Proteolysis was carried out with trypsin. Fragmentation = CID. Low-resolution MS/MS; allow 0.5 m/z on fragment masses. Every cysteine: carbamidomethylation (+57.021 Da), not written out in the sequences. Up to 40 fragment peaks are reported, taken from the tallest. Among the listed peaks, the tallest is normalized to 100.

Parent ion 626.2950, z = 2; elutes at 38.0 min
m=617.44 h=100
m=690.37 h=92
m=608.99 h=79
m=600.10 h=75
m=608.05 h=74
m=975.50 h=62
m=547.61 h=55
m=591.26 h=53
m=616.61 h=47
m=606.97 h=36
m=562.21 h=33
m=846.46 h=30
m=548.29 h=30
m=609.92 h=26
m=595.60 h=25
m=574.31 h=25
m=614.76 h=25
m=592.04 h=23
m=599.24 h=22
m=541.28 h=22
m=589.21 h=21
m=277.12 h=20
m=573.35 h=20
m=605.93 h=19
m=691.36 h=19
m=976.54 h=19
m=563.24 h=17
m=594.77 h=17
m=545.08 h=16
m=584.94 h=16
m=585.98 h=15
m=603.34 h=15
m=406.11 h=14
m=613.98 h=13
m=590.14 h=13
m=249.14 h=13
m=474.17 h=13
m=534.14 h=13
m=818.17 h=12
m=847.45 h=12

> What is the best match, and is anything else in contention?
FEEGVTDAVER
Probability: 0.99

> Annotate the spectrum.
249.14 a2; 277.12 b2; 406.11 b3; 474.17 y4; 562.21 b5; 589.21 y5; 617.44 precursor-H2O^2+; 690.37 y6; 691.36 y6 isotope; 846.46 y8; 847.45 y8 isotope; 975.50 y9; 976.54 y9 isotope

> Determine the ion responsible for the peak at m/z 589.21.
The peak at m/z 589.21 is assigned to y5, which represents the last 5 residues (DAVER), charge 1+.